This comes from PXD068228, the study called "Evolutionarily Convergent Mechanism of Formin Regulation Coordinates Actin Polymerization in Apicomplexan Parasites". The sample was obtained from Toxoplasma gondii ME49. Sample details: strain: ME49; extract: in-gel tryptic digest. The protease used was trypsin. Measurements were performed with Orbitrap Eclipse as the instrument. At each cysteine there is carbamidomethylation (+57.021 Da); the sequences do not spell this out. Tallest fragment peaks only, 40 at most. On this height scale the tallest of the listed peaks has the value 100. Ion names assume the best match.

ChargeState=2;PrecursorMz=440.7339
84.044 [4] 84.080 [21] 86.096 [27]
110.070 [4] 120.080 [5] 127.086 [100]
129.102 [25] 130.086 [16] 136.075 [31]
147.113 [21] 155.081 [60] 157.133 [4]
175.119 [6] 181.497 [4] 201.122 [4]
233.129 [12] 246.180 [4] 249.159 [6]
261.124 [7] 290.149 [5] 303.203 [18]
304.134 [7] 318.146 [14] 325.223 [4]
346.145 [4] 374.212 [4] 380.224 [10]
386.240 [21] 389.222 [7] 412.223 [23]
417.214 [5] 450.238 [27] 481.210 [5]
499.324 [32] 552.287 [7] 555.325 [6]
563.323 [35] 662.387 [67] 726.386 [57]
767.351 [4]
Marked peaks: 147.11: y1 +K; 246.18: y2 +V; 303.20: y3 +G; 450.24: y4 +M(ox); 563.32: y5 +L; 726.39: y6 +Y; 412.22: y7²⁺ +P; 155.08: b2 +GP; 318.15: b3 +Y; 129.10: y1-H2O; 130.09: y1-NH3; 386.24: y4-CH4SO; 499.32: y5-CH4SO; 662.39: y6-CH4SO; 380.22: y7-CH4SO²⁺; 127.09: a2; 290.15: a3; 233.13: int PY-CO; 261.12: int PY; 304.13: int M(ox)GV; 417.21: int LM(ox)GV; 481.21: int YLM(ox)G; 84.08: immonium K-NH3; 86.10: immonium L/I; 136.08: immonium Y
Assignment: GPYLM(ox)GVK
Assignment confidence: secure
Modifications: oxidation on M5; Formula: C40H65N9O11S; Calculated monoisotopic mass: 879.4524 Da; Error: +0.9 ppm; Explained intensity: 90%; Bonds covered: 7 of 7; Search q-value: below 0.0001; Protein: aconitate hydratase (TGME49_226730, A0A125YJV5); Taxon: Toxoplasma gondii; Neutral mass: 879.453 Da